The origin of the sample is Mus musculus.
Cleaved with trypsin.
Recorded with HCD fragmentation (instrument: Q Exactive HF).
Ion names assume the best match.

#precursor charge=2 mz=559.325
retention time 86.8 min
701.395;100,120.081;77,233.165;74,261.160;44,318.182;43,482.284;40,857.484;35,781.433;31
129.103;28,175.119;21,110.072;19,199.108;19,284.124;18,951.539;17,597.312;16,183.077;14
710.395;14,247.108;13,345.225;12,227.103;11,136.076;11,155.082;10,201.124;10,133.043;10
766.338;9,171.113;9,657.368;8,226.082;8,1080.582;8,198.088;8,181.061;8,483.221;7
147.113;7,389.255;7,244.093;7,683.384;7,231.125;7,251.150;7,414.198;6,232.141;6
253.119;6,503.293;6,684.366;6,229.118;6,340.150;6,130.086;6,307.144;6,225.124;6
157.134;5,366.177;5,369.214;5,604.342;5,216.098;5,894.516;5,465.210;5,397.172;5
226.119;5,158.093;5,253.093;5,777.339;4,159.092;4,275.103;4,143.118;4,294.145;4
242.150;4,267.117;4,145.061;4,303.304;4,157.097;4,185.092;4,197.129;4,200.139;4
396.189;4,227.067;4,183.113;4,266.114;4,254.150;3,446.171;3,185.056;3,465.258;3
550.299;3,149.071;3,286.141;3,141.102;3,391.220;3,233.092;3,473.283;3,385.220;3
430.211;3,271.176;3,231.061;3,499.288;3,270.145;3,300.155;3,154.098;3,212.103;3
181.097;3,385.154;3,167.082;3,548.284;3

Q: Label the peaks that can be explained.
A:
175.119 y1+ +R
503.293 y4+ +TNL
604.342 y5+ +T
701.395 y6+ +P
857.484 y8+ +GV
261.160 b2+ +FL
318.182 b3+ +G
158.093 y1-NH3+
271.176 y2-NH3+
385.220 y3-NH3+
683.384 y6-H2O+
684.366 y6-NH3+
233.165 a2+
129.103 int(GV-CO)
143.118 int(LG-CO)
157.097 int(GV)
171.113 int(LG)
181.097 int(PT-H2O)
197.129 int(VP)
198.088 int(TN-H2O)
199.108 int(PT)
216.098 int(TN)
254.150 int(GVP)
300.155 int(PTT)
120.081 Imm-F

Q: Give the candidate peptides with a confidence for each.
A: FLGVPTTNLR
Certainty: 99%
Probable co-eluting peptide: QDLGSPEGIALDHLGR (3+, m/z 559.96): y2+ 232.141, b2+ 244.093, y3+ 345.225, b4+ 414.198, y4+ 482.284, y5+ 597.312, y6+ 710.395, y7+ 781.433, y8+ 894.516, y9+ 951.539, y10+ 1080.582